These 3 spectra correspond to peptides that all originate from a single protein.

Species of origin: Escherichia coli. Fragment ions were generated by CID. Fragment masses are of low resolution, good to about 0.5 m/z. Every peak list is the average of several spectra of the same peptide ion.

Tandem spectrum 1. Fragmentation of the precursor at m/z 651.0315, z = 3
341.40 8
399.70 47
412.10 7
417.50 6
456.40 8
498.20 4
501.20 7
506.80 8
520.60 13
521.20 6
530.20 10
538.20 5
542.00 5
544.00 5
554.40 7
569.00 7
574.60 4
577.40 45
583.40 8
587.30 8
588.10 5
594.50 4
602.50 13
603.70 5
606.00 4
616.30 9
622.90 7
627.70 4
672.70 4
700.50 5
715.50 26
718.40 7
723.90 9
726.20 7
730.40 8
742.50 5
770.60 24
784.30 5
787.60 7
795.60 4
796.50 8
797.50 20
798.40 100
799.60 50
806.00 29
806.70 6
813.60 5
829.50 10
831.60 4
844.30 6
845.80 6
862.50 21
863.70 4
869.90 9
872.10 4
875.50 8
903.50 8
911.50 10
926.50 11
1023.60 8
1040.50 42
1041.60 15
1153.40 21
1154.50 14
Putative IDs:
1) NLLAGGFNGPVLPVTPAWK, 99%
Matched peaks: 399.70 -> y_7^2+, 456.40 -> y_8^2+, 501.20 -> y_4, 520.60 -> b_11^2+, 554.40 -> y_10^2+, 577.40 -> b_12^2+, 770.60 -> y_15^2+, 798.40 -> y_7, 799.60 -> y_7 13C, 806.00 -> y_16^2+, 844.30 -> b_9, 862.50 -> y_17^2+, 911.50 -> y_8, 1040.50 -> b_11, 1041.60 -> b_11 13C

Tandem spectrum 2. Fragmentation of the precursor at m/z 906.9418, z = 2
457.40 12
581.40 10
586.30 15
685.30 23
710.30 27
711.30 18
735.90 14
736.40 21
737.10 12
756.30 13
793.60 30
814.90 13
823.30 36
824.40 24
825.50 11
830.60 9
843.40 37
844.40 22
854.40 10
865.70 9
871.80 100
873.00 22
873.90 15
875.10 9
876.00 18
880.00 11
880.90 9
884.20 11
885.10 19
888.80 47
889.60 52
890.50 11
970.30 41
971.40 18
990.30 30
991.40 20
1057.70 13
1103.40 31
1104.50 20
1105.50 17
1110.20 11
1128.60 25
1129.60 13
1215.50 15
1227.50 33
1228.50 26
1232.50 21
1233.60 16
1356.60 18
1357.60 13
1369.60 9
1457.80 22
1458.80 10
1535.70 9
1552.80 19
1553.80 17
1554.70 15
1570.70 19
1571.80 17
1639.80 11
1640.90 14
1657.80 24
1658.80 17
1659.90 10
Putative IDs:
1) VQDTHELFSAVETLSH, 99%
Matched peaks: 457.40 -> y_4, 581.40 -> b_5, 586.30 -> y_5, 685.30 -> y_6, 710.30 -> b_6, 735.90 -> y_13^2+, 756.30 -> y_7, 793.60 -> y_14^2+, 823.30 -> b_7, 824.40 -> b_7 13C, 843.40 -> y_8, 844.40 -> y_8 13C, 970.30 -> b_8, 971.40 -> b_8 13C, 990.30 -> y_9, 991.40 -> y_9 13C, 1103.40 -> y_10, 1104.50 -> y_10 13C, 1128.60 -> b_10, 1129.60 -> b_10 13C, 1227.50 -> b_11, 1228.50 -> b_11 13C, 1232.50 -> y_11, 1233.60 -> y_11 13C, 1356.60 -> b_12, 1357.60 -> b_12 13C, 1369.60 -> y_12, 1457.80 -> b_13, 1458.80 -> b_13 13C, 1552.80 -> b_14-18, 1553.80 -> b_14-18 13C, 1570.70 -> b_14, 1571.80 -> b_14 13C, 1639.80 -> b_15-18, 1657.80 -> b_15, 1658.80 -> b_15 13C

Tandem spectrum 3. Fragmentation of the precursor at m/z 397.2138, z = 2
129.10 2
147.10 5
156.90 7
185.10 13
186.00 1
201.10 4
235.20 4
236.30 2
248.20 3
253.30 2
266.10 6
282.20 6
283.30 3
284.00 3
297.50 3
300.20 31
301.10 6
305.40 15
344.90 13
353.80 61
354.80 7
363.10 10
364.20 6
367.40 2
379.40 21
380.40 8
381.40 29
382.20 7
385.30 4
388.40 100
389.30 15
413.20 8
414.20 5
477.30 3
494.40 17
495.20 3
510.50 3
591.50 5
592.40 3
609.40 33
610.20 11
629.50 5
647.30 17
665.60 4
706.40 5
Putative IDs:
1) SPDIPHK, 99%
Matched peaks: 129.10 -> y_1-18, 147.10 -> y_1, 185.10 -> b_2, 266.10 -> y_2-18, 282.20 -> b_3-18, 300.20 -> b_3, 305.40 -> y_5^2+, 344.90 -> y_6-18^2+, 353.80 -> y_6^2+, 381.40 -> y_3, 382.20 -> y_3 13C, 388.40 -> prec-18^2+, 413.20 -> b_4, 477.30 -> y_4-17, 494.40 -> y_4, 495.20 -> y_4 13C, 609.40 -> y_5, 647.30 -> b_6, 706.40 -> y_6

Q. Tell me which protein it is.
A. Peptidyl-lysine N-acetyltransferase PatZ (patZ, P76594).

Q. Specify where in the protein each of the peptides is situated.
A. NLLAGGFNGPVLPVTPAWK (34-52), VQDTHELFSAVETLSH (267-282), SPDIPHK (526-532).

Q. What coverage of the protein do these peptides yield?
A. The peptides cover 42 of the 886 residues, i.e. 5%.